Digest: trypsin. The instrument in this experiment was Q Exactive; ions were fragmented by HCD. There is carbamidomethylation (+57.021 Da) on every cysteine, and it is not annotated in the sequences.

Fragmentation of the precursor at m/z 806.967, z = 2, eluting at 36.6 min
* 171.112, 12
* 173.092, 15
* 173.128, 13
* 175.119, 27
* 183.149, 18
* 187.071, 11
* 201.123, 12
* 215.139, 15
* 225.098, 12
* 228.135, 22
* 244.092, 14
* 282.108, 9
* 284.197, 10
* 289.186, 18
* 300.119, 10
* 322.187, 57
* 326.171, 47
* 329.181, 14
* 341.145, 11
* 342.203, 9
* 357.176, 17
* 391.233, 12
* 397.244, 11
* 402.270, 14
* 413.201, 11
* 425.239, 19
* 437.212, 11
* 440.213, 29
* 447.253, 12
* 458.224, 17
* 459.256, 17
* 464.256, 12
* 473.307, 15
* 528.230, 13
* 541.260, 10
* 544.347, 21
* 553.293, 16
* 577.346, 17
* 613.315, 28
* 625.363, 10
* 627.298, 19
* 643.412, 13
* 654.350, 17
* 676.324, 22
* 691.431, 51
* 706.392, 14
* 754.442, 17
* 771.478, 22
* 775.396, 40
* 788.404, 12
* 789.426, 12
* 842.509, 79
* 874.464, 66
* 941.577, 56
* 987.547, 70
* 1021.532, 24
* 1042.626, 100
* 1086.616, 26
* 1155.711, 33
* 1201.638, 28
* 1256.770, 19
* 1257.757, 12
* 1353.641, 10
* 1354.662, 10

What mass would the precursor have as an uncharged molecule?
1611.919 Da, from (m/z − 1.00728) × 2.

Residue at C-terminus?
Lysine [K].

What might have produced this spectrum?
{"LGGETLTVAQVAAIAAK": 0.99}

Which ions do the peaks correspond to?
171.112 b2
201.123 y2-NH3
228.135 b3
244.092 GGE internal
289.186 y3
329.181 a4
357.176 b4
402.270 y4
440.213 b5-H2O
458.224 b5
473.307 y5
544.347 y6
553.293 b6-H2O
643.412 y7
654.350 b7-H2O
754.442 y8-NH3
771.478 y8
842.509 y9
941.577 y10
1042.626 y11
1155.711 y12
1256.770 y13
Further peaks fit a co-eluting peptide: DSPLDVIVVNDSGGVK [z=2] - b3 300.119, b4 413.201, y5 447.253, b5 528.230, b6 627.298, y7 676.324, y8 775.396, y9 874.464, y10 987.547, y11 1086.616, y12 1201.638